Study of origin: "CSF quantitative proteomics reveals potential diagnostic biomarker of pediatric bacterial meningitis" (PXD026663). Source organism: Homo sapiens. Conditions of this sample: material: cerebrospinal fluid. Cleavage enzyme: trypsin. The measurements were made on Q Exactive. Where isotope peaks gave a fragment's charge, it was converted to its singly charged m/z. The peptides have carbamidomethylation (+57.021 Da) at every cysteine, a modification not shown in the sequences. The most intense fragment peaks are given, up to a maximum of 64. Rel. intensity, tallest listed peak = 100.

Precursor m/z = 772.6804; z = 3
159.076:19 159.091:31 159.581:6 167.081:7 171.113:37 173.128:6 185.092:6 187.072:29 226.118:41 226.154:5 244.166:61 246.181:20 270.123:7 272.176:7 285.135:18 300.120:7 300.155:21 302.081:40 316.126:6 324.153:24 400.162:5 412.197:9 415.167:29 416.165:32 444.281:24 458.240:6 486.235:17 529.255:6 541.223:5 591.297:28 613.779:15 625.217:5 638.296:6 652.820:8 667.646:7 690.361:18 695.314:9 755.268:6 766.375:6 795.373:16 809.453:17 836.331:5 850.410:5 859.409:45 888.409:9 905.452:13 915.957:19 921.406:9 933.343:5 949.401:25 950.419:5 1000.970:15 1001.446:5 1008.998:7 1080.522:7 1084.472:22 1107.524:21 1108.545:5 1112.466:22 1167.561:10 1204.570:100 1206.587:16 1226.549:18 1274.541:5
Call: ADEPQWSLYPSDSQVSEEVK with a sodium ion in place of a proton (+21.982 Da); the site is not settled
Reliability: good, 90%
Source protein: Secretogranin-1 (CHGB, P05060); Protein's organism: Homo sapiens; Precursor neutral mass: 2315.019 Da
Fragment ions: y2 at 246.18; y5 at 591.30; y6 at 690.36; y8 at 905.45; y11 at 1226.55; y11++ at 613.78; y12++ at 695.31; y14++ at 795.37; y15++ at 888.41; y17++ at 1000.97; y17+++ at 667.65; b2 at 187.07; b5 at 541.22; y10-NH3 at 1112.47; a2 at 159.08; int(PQW) at 412.20; Imm-W at 159.09